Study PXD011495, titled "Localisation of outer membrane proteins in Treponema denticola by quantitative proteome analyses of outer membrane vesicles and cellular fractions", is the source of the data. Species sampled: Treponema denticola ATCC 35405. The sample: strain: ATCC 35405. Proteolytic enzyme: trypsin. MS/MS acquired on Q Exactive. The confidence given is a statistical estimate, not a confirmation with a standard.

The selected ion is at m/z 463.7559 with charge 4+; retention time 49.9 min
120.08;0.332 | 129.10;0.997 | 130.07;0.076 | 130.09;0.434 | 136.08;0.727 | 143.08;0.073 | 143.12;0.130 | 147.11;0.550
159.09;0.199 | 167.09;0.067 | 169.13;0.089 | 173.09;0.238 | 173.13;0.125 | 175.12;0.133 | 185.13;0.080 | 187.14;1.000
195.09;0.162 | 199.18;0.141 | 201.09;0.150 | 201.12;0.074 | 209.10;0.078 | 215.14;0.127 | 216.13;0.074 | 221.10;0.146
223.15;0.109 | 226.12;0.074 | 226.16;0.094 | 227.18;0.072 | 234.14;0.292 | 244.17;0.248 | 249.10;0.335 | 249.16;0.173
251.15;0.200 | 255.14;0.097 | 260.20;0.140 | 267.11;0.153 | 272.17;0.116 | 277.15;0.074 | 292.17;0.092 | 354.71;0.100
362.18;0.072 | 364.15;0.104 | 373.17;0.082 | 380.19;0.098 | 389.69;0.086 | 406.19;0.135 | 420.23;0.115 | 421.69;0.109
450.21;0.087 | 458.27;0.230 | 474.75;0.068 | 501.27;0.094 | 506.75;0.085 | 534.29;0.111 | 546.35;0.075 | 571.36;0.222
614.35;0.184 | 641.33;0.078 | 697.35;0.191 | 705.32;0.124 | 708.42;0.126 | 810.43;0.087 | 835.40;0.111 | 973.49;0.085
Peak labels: y1-H2O = 129.10, y1-NH3 = 130.09, y1 = 147.11, y2-H2O = 226.16, y2 = 244.17, y7-CH4SO(2+) = 389.69, y7(2+) = 421.69, y8(2+) = 450.21, y9-CH4SO(2+) = 474.75, b5 = 501.27, y9(2+) = 506.75, b6 = 614.35, y6-CH4SO = 641.33, y6 = 705.32, y8-CH4SO = 835.40
ID: LKDSGLIILGHNEAM(+15.99)PK, firm, 99%
Modifications: oxidation on M15 | Molecular formula: C81H138N22O25S | Error: +1.1 ppm | Explained intensity: 30% | Bond coverage: 8 of 16 | Order not fixed by the main ion series: L1-G5, N12-M15